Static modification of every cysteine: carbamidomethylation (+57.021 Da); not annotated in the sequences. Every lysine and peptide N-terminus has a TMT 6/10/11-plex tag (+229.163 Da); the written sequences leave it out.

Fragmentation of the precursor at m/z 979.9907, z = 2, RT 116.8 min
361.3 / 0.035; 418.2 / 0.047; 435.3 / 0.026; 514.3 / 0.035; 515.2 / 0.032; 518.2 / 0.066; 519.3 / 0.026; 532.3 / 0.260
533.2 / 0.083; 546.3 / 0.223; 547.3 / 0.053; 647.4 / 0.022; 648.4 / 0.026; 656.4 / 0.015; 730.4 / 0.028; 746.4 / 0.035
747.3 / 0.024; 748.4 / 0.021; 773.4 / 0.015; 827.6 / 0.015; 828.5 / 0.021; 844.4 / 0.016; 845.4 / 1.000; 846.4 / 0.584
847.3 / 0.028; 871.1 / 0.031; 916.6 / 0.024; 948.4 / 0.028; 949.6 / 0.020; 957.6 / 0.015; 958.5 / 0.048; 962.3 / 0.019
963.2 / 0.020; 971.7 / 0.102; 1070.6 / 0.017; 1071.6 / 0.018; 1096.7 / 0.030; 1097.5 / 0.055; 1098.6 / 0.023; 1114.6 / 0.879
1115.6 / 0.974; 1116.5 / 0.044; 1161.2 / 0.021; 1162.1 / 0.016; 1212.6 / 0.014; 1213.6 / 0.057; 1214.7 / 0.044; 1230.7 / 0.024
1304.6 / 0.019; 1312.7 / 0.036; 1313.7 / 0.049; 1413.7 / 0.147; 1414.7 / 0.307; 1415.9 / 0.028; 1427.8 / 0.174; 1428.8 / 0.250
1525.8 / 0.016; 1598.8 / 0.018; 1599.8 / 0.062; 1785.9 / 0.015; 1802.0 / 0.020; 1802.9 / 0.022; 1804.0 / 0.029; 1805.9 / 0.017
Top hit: MGQPSDPTAVVDQQTR
ID confidence: confident
Competing matches: none in contention
Modifications: only the fixed ones
Mass error: -3.2 ppm
Intensity explained: 50%
Cleavages seen: 9 of 15
Order not shown by the fragments: P4-S5, P7-T8, A9-V10, Q13-R16
Marked peaks: 361.3: b1; 418.2: b2; 514.3: y4-H2O; 518.2: a3; 532.3: y4; 533.2: y4 13C; 546.3: b3; 547.3: b3 13C; 647.4: y5; 730.4: b5; 746.4: y6; 845.4: b6 or y7; 916.6: y8; 1114.6: y10; 1212.6: y11-NH3; 1213.6: b10; 1214.7: b10 13C; 1312.7: b11; 1413.7: y13; 1427.8: b12

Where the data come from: The sample derives from Rattus norvegicus. Experimental condition: strain: Han Wistar (RjHan:WI); time: 12 weeks on diet; diet: CDAA and CSAA animals mixed in one TMT plex. Proteins were digested with trypsin. For these measurements the instrument was Orbitrap Fusion Lumos and fragmentation was done by CID. Fragment tolerance: 0.5 m/z.